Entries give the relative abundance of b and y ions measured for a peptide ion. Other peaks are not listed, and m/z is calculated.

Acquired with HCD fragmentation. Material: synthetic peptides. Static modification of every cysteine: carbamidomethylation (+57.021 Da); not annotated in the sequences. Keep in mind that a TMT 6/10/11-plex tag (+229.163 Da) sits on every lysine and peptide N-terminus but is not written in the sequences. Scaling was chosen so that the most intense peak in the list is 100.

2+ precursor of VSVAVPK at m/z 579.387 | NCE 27
[
[329.239]=54 "b1"
[376.276]=5 "y1"
[416.271]=7 "b2"
[473.328]=100 "y2"
[515.339]=18 "b3"
[572.397]=7 "y3"
[586.376]=14 "b4"
[643.434]=11 "y4"
[685.445]=23 "b5"
[742.502]=3 "y5"
[829.534]=13 "y6"
]

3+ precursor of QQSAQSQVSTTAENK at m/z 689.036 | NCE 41
[
[358.229]=24 "b1"
[376.276]=69 "y1"
[486.287]=37 "b2"
[490.319]=74 "y2"
[573.319]=59 "b3"
[619.361]=53 "y3"
[644.357]=100 "b4"
[690.398]=86 "y4"
[772.415]=58 "b5"
[791.446]=27 "y5"
[859.447]=30 "b6"
[892.494]=16 "y6"
[979.526]=18 "y7"
[987.506]=31 "b7"
]

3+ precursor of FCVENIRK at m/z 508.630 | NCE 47
[
[266.692]=2 "y2(2+)"
[323.234]=4 "y3(2+)"
[376.276]=89 "y1"
[377.239]=64 "b1"
[380.256]=13 "y4(2+)"
[494.311]=3 "y6(2+)"
[532.377]=2 "y2"
[537.269]=100 "b2"
[574.326]=8 "y7(2+)"
[636.338]=28 "b3"
[765.380]=27 "b4"
[879.423]=15 "b5"
[888.546]=4 "y5"
[987.615]=3 "y6"
[992.507]=6 "b6"
[1147.646]=3 "y7"
]

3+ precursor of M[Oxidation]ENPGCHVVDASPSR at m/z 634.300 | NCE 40
[
[175.119]=20 "y1"
[262.151]=2 "y2"
[359.204]=11 "y3"
[377.206]=5 "b1"
[446.236]=10 "y4"
[484.251]=4 "y9(2+)"
[506.248]=7 "b2"
[517.273]=100 "y5"
[536.231]=8 "b7(2+)"
[564.267]=2 "y10(2+)"
[585.765]=2 "b8(2+)"
[592.777]=1 "y11(2+)"
[620.291]=42 "b3"
[632.300]=37 "y6"
[641.304]=6 "y12(2+)"
[717.344]=2 "b4"
[731.368]=83 "y7"
[774.365]=19 "b5"
[830.437]=46 "y8"
[934.396]=23 "b6"
[967.496]=14 "y9"
[1127.526]=4 "y10"
[1184.548]=3 "y11"
[1281.600]=4 "y12"
]

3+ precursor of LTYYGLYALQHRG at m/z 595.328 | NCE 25
[
[185.103]=2 "y3(2+)"
[232.140]=10 "y2"
[249.133]=5 "y4(2+)"
[305.675]=17 "y5(2+)"
[341.193]=27 "y6(2+)"
[369.199]=37 "y3"
[422.725]=65 "y7(2+)"
[444.302]=3 "b2"
[479.267]=12 "y8(2+)"
[497.258]=63 "y4"
[507.778]=12 "y9(2+)"
[607.365]=34 "b3"
[610.342]=74 "y5"
[681.379]=77 "y6"
[770.429]=13 "b4"
[776.922]=5 "b11(2+)"
[827.450]=100 "b5"
[844.442]=66 "y7"
[940.534]=96 "b6"
[957.526]=4 "y8"
[1014.548]=8 "y9"
[1103.597]=11 "b7"
[1174.635]=16 "b8"
]

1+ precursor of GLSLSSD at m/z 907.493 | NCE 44
[
[221.077]=3 "y2"
[287.192]=68 "b1"
[308.109]=2 "y3"
[400.276]=64 "b2"
[487.308]=100 "b3"
[600.392]=33 "b4"
[687.424]=25 "b5"
[774.456]=5 "b6"
]

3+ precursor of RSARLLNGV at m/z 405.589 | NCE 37
[
[118.086]=93 "y1"
[175.108]=70 "y2"
[193.639]=37 "b1(2+)"
[237.155]=11 "b2(2+)"
[272.674]=7 "b3(2+)"
[289.151]=4 "y3"
[336.214]=4 "y6(2+)"
[350.724]=78 "b4(2+)"
[407.266]=37 "b5(2+)"
[463.809]=85 "b6(2+)"
[473.303]=7 "b2"
[520.830]=100 "b7(2+)"
[544.340]=15 "b3"
[549.341]=30 "b8(2+)"
[742.457]=11 "y7"
[829.489]=19 "y8"
]

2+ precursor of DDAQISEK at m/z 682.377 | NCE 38
[
[345.197]=84 "b1"
[376.276]=61 "y1"
[460.224]=100 "b2"
[505.318]=25 "y2"
[531.261]=29 "b3"
[592.350]=65 "y3"
[659.320]=69 "b4"
[705.434]=34 "y4"
[772.404]=44 "b5"
[833.493]=15 "y5"
[859.436]=16 "b6"
[904.530]=43 "y6"
[988.478]=20 "b7"
[1019.557]=28 "y7"
]